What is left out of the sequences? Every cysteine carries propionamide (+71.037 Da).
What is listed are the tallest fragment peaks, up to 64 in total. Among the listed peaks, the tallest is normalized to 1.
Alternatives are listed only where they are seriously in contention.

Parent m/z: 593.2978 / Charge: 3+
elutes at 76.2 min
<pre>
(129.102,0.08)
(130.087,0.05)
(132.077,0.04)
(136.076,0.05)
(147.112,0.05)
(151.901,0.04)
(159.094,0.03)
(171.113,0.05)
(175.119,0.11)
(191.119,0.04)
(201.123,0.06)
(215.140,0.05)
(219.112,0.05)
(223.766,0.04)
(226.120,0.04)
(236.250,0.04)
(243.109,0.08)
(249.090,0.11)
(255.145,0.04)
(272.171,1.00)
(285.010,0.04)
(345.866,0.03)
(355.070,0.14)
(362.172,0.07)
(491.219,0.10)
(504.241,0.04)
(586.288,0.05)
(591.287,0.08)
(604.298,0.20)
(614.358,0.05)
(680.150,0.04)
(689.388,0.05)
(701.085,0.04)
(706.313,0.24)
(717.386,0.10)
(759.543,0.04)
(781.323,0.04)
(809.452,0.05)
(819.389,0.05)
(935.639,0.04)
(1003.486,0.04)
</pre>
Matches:
#1 TM[Oxidation]LELINQLDGFDPR: 0.99
Modifications: oxidation on M2; Chemical formula: C77H124N20O26S; Calculated monoisotopic mass: 1776.8716 Da; Error: -0.0 ppm; Explained intensity: 64%; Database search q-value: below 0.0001; Precursor neutral mass: 1776.872 Da; Order not fixed by the main ion series: T1-M2, N7-Q8, G11-D13
Identified fragments: 175.119 y1 | 243.109 internal-NQ | 249.090 b2 | 255.145 y2-NH3 | 272.171 y2 | 362.172 b3 | 491.219 b4 | 586.288 b5-H2O | 591.287 y5 | 604.298 b5 | 689.388 a6 | 706.313 y6 | 717.386 b6 | 819.389 y7

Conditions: The sample originates from Bos taurus. Kidney cortex and medulla powder was lysed, separated by SDS-PAGE, and each lane cut into 10 slices for in-gel trypsin digestion. Peptides were run on EASY-nLC 1200 C18 nanoLC with a Q Exactive HF Orbitrap; slice data merged per animal. The sample: strain: German Holstein; material: kidney cortex and medulla; medium: total mixed ration, 15% crude protein. Cleaved with trypsin. Spectra were acquired on Q Exactive HF.